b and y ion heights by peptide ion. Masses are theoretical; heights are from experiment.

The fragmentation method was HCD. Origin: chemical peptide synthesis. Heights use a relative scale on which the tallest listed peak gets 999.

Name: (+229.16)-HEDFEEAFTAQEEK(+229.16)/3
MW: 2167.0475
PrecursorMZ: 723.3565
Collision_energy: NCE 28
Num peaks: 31
306.153 50 b3²⁺
367.229 50 b1
376.276 430 y1
379.687 70 b4²⁺
381.713 60 y4²⁺
417.232 30 y5²⁺
444.208 240 b5²⁺
467.756 20 y6²⁺
496.272 50 b2
505.318 689 y2
508.730 869 b6²⁺
541.290 20 y7²⁺
544.248 999 b7²⁺
611.299 150 b3
617.783 90 b8²⁺
634.361 769 y3
668.306 140 b9²⁺
703.825 40 b10²⁺
758.367 100 b4
762.419 529 y4
767.854 10 b11²⁺
832.375 20 b12²⁺
833.457 340 y5
887.410 120 b5
934.504 210 y6
1016.452 170 b6
1081.573 40 y7
1087.489 300 b7
1234.558 120 b8
1335.605 30 b9
1406.643 20 b10

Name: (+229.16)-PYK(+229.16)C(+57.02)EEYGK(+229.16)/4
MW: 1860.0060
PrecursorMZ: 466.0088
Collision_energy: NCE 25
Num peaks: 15
217.152 20 y2²⁺
298.684 180 y3²⁺
376.276 270 y1
424.276 410 b3²⁺
433.297 999 y2
490.286 40 b2
504.291 70 b4²⁺
568.812 240 b5²⁺
596.361 719 y3
633.334 649 b6²⁺
686.371 90 y7²⁺
714.865 20 b7²⁺
725.403 280 y4
854.446 90 y5
1014.476 20 y6

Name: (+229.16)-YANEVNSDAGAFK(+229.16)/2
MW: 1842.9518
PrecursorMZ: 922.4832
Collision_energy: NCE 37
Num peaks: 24
376.276 929 y1
393.234 999 b1
464.271 589 b2
523.344 629 y2
578.314 539 b3
594.381 220 y3
651.403 400 y4
707.356 979 b4
722.440 779 y5
806.425 340 b5
837.467 140 y6
920.468 200 b6
924.499 180 y7
1007.500 60 b7
1038.542 230 y8
1122.526 380 b8
1137.610 120 y9
1193.564 80 b9
1250.585 120 b10
1266.653 50 y10
1321.622 90 b11
1380.696 50 y11
1451.733 80 y12
1468.691 40 b12

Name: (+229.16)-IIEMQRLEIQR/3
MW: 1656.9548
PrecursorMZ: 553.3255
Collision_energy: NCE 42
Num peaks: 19
175.119 999 y1
303.178 160 y2
343.254 599 b1
407.748 30 y6²⁺
416.262 380 y3
456.338 490 b2
471.778 40 y7²⁺
500.794 250 b6²⁺
537.298 300 y8²⁺
545.304 320 y4
585.381 899 b3
601.819 60 y9²⁺
621.858 689 b8²⁺
658.388 519 y5
678.400 80 b9²⁺
716.421 190 b4
742.429 130 b10²⁺
844.480 70 b5
1242.708 10 b8

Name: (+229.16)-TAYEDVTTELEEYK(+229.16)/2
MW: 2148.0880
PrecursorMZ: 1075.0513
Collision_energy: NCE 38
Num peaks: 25
331.218 440 b1
376.276 490 y1
402.255 529 b2
539.339 509 y2
565.318 270 b3
668.382 280 y3
694.361 250 b4
797.424 200 y4
809.388 999 b5
908.456 270 b6
910.508 190 y5
1009.504 130 b7
1039.551 100 y6
1110.552 60 b8
1140.599 120 y7
1239.594 170 b9
1241.646 140 y8
1340.715 130 y9
1352.678 70 b10
1455.742 50 y10
1481.721 60 b11
1584.784 30 y11
1610.763 40 b12
1747.848 20 y12
1818.885 20 y13

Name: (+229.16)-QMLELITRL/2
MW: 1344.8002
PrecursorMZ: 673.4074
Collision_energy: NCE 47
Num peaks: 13
132.102 10 y1
288.203 80 y2
358.229 569 b1
389.251 110 y3
489.269 460 b2
502.335 220 y4
602.353 380 b3
615.419 100 y5
731.396 999 b4
744.461 90 y6
844.480 280 b5
857.545 40 y7
988.586 50 y8

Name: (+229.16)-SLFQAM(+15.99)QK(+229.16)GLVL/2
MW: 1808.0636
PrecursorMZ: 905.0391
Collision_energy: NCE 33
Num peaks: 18
231.170 20 y2
317.202 220 b1
401.276 10 y4
430.286 300 b2
577.355 260 b3
704.905 260 b8²⁺
705.413 410 b4
733.416 200 b9²⁺
776.450 280 b5
789.958 749 b10²⁺
839.492 999 b11²⁺
886.592 140 y6
923.486 50 b6
1033.628 40 y7
1051.544 30 b7
1104.665 80 y8
1232.723 70 y9
1379.792 50 y10

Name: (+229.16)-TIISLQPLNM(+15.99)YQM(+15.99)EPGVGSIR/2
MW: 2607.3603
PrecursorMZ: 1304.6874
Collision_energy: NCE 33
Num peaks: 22
175.119 110 y1
288.203 27 y2
331.218 233 b1
375.235 14 y3
432.257 123 y4
444.302 424 b2
531.325 14 y5
557.386 520 b3
588.346 27 y6
644.418 410 b4
685.399 520 y7
757.502 370 b5
814.442 82 y8
862.411 41 y15²⁺
885.561 999 b6
961.477 27 y9
1089.536 27 y10
1095.698 68 b8
1209.740 41 b9
1252.599 27 y11
1723.814 82 y15
1923.976 14 b14

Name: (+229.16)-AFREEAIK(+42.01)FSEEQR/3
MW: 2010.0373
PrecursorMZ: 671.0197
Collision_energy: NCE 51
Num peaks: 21
175.119 999 y1
301.207 779 b1
302.692 230 b3²⁺
303.178 729 y2
367.213 90 b4²⁺
431.735 470 b5²⁺
432.220 280 y3
448.276 420 b2
467.253 260 b6²⁺
523.795 160 b7²⁺
561.263 80 y4
608.848 140 b8²⁺
648.295 150 y5
704.341 50 y11²⁺
733.419 50 b4
795.363 140 y6
862.462 200 b5
933.499 70 b6
965.469 80 y7
1046.583 90 b7
1149.590 40 y9

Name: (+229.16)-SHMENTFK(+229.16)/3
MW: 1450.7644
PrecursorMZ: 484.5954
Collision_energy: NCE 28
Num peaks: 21
227.634 140 b2²⁺
262.176 50 y2²⁺
293.154 210 b3²⁺
312.700 30 y3²⁺
317.202 70 b1
357.676 649 b4²⁺
369.721 10 y4²⁺
376.276 849 y1
414.697 509 b5²⁺
454.261 999 b2
465.221 220 b6²⁺
499.763 10 y6²⁺
523.344 889 y2
538.755 10 b7²⁺
585.302 190 b3
624.392 290 y3
714.344 140 b4
738.435 270 y4
828.387 50 b5
867.477 60 y5
929.435 10 b6

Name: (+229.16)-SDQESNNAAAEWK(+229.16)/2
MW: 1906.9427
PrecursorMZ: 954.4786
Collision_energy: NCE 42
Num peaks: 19
317.202 210 b1
376.276 559 y1
432.229 999 b2
560.288 280 b3
562.355 490 y2
689.330 320 b4
691.398 140 y3
762.435 160 y4
776.362 140 b5
833.472 110 y5
890.405 180 b6
904.509 60 y6
1004.448 270 b7
1018.552 30 y7
1075.485 160 b8
1146.522 80 b9
1217.560 50 b10
1219.627 40 y9
1346.602 40 b11

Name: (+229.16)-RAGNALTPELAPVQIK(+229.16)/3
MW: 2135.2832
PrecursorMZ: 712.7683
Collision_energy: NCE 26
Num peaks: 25
309.213 20 y3²⁺
376.276 150 y1
406.751 30 b6²⁺
407.273 400 y5²⁺
442.792 90 y6²⁺
457.274 140 b7²⁺
489.360 120 y2
570.322 230 b9²⁺
612.382 100 y9²⁺
617.418 190 y3
626.864 390 b10²⁺
662.383 999 b11²⁺
710.909 40 b12²⁺
716.487 60 y4
760.443 90 b13²⁺
813.540 659 y5
824.473 90 b14²⁺
881.015 40 b15²⁺
884.577 110 y6
913.542 110 b7
997.661 30 y7
1139.637 40 b9
1223.756 50 y9
1252.721 40 b10
1323.758 190 b11

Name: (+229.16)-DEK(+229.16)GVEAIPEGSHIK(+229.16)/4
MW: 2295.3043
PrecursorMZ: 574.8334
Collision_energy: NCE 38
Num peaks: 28
313.713 160 y3²⁺
345.197 60 b1
357.229 30 y4²⁺
376.276 619 y1
385.740 80 y5²⁺
416.252 30 b3²⁺
444.763 110 b4²⁺
450.261 20 y6²⁺
474.240 30 b2
489.360 509 y2
494.297 170 b5²⁺
498.787 110 y7²⁺
558.819 789 b6²⁺
594.337 999 b7²⁺
626.419 90 y3
650.879 440 b8²⁺
651.379 250 y14³⁺
713.451 20 y4
763.927 40 b10²⁺
770.472 60 y5
792.438 30 b11²⁺
835.954 30 b12²⁺
899.515 30 y6
987.588 20 b5
996.568 80 y7
1116.630 30 b6
1187.667 60 b7
1300.751 30 b8